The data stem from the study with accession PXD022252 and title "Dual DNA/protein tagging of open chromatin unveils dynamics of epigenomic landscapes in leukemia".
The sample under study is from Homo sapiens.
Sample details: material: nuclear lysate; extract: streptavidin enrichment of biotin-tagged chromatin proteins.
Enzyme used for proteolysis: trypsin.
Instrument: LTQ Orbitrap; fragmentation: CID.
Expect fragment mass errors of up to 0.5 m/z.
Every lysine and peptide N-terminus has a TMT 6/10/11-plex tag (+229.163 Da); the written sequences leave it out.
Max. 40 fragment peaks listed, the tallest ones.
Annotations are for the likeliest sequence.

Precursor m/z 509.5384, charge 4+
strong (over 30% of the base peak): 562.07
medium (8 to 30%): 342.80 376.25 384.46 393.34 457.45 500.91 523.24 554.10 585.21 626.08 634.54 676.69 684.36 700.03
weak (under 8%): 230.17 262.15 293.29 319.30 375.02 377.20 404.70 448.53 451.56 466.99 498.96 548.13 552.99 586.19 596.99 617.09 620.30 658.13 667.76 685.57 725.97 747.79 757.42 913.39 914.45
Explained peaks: {"y8++": 562.07, "b5++": 393.34, "y9++": 626.08, "y1": 376.25, "b10++": 634.54, "b4": 684.36, "y10++": 676.69, "b2 or b6++": 457.45, "b4++": 342.80, "b11++": 700.03, "b3": 585.21, "y2": 523.24, "y3++": 319.30, "b6": 913.39, "y11++": 725.97, "y3-NH3": 620.30, "y1 isotope": 377.20, "b6 isotope": 914.45, "b3 isotope": 586.19, "y2++": 262.15}
Best hit: NLQVTQPTVGMNFK
Probability correct: 0.99
Modifications: only the fixed ones; Theoretical neutral mass: 2034.1338 Da; Error: -4.6 ppm; Explained intensity: 68%; Bond coverage: 8 of 13; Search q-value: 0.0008; Protein: Small ribosomal subunit protein eS17 (RPS17, P08708); Species: Homo sapiens; Peptide ends: one end was not made by the enzyme; Order not shown by the fragments: N1-Q3, P7-G10